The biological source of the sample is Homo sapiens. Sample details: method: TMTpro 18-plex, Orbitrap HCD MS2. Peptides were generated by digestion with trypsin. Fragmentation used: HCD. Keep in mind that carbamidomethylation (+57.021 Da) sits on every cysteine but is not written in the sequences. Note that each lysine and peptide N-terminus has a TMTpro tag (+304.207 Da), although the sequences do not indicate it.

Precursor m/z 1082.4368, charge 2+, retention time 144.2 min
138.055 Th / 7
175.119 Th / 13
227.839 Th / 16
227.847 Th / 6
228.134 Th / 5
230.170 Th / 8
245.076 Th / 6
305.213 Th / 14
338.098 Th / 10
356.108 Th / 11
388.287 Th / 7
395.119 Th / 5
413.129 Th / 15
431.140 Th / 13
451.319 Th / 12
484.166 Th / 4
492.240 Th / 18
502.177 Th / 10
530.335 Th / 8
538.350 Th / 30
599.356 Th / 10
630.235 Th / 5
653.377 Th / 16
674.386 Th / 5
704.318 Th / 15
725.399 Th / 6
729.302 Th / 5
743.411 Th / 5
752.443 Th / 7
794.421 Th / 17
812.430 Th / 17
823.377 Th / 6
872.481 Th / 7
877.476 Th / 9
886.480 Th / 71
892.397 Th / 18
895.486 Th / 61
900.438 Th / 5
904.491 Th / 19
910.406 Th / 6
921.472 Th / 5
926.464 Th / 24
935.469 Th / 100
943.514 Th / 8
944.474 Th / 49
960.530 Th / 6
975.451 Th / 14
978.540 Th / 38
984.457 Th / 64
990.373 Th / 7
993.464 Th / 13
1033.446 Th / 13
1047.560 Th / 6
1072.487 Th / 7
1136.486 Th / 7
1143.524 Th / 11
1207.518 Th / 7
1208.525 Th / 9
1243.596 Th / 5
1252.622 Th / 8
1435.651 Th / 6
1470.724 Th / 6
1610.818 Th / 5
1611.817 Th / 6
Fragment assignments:
* 451.319 = y1 +K
* 538.350 = y2 +S
* 653.377 = y3 +D
* 752.443 = y4 +V
* 978.540 = y6 +PE
* 960.530 = y6-H2O
* 1047.560 = y7-H3PO4
* 530.335 = b2-H3PO4
* 1033.446 = precursor-H3PO4++
* 305.213 = tag ion
Best hit: S(+79.97)RS(+79.97)GS(+79.97)S(+79.97)PEVDSK
Estimated probability: 85%
Lower-ranked matches: other (15%)
Mods: phosphorylation on S1, phosphorylation on S3, phosphorylation on S5 and phosphorylation on S6
Chemical formula: C64[13C]14H136N18[15N]4O40P4
Error: +0.2 ppm
Matched intensity: 16%
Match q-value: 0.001
Protein's organism: Homo sapiens
Order not shown by the fragments: S1-S6, P7-E8